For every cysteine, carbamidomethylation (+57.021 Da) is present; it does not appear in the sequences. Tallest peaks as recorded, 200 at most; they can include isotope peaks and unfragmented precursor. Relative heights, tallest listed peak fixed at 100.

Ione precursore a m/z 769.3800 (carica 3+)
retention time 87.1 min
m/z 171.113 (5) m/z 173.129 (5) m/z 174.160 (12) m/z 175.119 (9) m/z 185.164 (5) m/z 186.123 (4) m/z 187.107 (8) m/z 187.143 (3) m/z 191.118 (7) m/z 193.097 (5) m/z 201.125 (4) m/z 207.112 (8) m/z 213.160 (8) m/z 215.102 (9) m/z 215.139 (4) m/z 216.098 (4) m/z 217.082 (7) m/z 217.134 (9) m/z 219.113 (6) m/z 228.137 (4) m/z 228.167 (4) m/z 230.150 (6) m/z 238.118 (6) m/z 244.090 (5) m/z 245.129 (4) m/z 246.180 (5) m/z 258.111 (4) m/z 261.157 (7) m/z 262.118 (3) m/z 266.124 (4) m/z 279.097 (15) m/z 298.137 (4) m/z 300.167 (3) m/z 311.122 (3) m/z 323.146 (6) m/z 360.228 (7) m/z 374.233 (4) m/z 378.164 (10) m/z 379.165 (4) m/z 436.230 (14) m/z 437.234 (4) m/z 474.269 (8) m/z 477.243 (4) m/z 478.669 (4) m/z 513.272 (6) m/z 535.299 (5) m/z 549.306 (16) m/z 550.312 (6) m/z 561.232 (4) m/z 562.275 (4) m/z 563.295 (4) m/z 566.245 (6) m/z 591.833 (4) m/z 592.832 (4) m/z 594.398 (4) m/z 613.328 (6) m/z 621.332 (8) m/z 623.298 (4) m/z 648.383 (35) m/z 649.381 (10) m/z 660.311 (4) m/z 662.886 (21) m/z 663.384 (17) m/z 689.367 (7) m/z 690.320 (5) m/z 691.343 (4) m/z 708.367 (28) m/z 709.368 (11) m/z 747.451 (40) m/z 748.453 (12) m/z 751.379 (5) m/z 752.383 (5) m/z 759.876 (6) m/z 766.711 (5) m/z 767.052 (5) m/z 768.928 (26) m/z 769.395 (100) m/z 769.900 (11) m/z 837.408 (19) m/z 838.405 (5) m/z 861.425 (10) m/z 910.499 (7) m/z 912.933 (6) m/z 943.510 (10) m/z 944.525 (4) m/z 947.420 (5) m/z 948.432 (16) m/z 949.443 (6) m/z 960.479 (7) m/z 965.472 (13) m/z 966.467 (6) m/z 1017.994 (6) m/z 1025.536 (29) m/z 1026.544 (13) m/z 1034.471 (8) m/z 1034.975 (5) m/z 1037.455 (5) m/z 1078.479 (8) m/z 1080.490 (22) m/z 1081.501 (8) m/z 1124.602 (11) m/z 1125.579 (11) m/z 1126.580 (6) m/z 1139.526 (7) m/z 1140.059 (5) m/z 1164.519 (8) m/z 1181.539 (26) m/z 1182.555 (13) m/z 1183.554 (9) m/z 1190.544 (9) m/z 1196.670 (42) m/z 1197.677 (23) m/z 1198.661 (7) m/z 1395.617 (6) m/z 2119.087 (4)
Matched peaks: 747.451 [b8], 648.383 [b7], 1025.536 [b10], 708.367 [y6], 1181.539 [y10], 1080.490 [y9], 837.408 [y7], 549.306 [b6], 948.432 [y8-NH3], 279.097 [int. YD], 436.230 [b5], 1026.544 [b10 isotope], 965.472 [y8], 748.453 [b8 isotope], 709.368 [y6 isotope], 1124.602 [b11], 378.164 [int. VYD], 649.381 [b7 isotope], 215.102 [int. DV], 187.107 [int. DV-CO], 1081.501 [y9 isotope], 213.160 [int. IV], 621.332 [y5], 474.269 [y4], 1164.519 [y10-NH3], 217.082 [int. TD], 360.228 [y3], 910.499 [b9], 513.272 [b10²⁺], 613.328 [b12²⁺], 949.443 [y8-NH3 isotope], 1395.617 [y12], 323.146 [b4], 550.312 [b6 isotope], 966.467 [y8 isotope], 838.405 [y7 isotope], 244.090 [int. DQ], 173.129 [int. VT-CO], 185.164 [int. IV-CO], 171.113 [int. GI], 246.180 [y2], 374.233 [b8²⁺], 691.343 [y6-NH3], 437.234 [b5 isotope], 201.125 [int. VT], 379.165 [int. VYD isotope], 216.098 [int. DQ-CO], 266.124 [b3], 262.118 [int. FN]
Proposed sequence: GAHGIIVVYDVTDQESFNNVK as its M+1 isotope
How sure: highly likely, 90%
Mods: none
Elemental formula: C102H157N27O34
Calculated monoisotopic mass: 2304.1386 Da
Share of listed intensity explained: 47%
Observed mass: 2305.118 Da (M+1 peak)
Stretches of unproven order: G1-H3, V20-K21

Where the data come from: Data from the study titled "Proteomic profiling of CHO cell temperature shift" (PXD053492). The sample was prepared from Cricetulus griseus. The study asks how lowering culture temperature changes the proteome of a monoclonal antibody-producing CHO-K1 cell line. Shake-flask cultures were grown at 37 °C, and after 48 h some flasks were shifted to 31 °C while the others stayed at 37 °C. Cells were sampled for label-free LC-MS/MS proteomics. Recorded for this sample: strain: CHO-K1 (monoclonal antibody producing); material: cells; medium: SFM-II; treatment: temperature shift to 31 °C. Digestion protease: trypsin. Mass spectrometer Orbitrap Eclipse, fragmentation HCD.